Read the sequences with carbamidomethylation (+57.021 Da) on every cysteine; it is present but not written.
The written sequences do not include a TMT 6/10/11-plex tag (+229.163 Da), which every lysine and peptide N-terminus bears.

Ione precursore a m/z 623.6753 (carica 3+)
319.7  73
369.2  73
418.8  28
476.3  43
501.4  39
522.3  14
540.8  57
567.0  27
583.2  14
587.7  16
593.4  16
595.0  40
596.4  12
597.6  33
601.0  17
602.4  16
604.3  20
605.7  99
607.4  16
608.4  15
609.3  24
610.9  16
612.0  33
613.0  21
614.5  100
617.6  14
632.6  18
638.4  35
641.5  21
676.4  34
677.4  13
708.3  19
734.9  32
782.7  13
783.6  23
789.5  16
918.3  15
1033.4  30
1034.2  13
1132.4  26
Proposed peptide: LSAHVVDEICDILR [0.99]
Elemental formula: C78[13C]4H138N21[15N]O25S
Backbone bonds with an ion: 8 of 13
Source protein: Sphingosine-1-phosphate lyase (DPL1, Q05567)
Organism: Saccharomyces cerevisiae
Observed mass: 1868.004 Da
Residues whose order the peaks leave open: L1-A3, C10-D11, I12-R14
Annotated peaks:
b4++	319.7
b5++	369.2
b6++	418.8
b7++	476.3
b3+	501.4
b8++	540.8
y9++	567.0
b9++	597.6
y10-H2O++	607.4
b4+	638.4
y5+	676.4
b11++	734.9
y6+	789.5
y7+	918.3
y8+	1033.4
y8+ isotope	1034.2
y9+	1132.4

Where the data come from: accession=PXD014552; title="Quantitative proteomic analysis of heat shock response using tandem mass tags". Taxonomy: Saccharomyces cerevisiae. Yeast proteome changes during the heat shock response were quantified with TMT 2-plex labelling to assess the precision of peptide-level quantitation using multinotch MS3. Each labelled mix combines two conditions, was fractionated by basic-pH reversed-phase chromatography, and was analysed as a series of fractions; three such experiments were run. Sample details: run type: fraction series; method: TMT 2-plex, multinotch SPS-MS3, Orbitrap Fusion; fraction: super-fraction 5. Fragment tolerance: 0.5 m/z.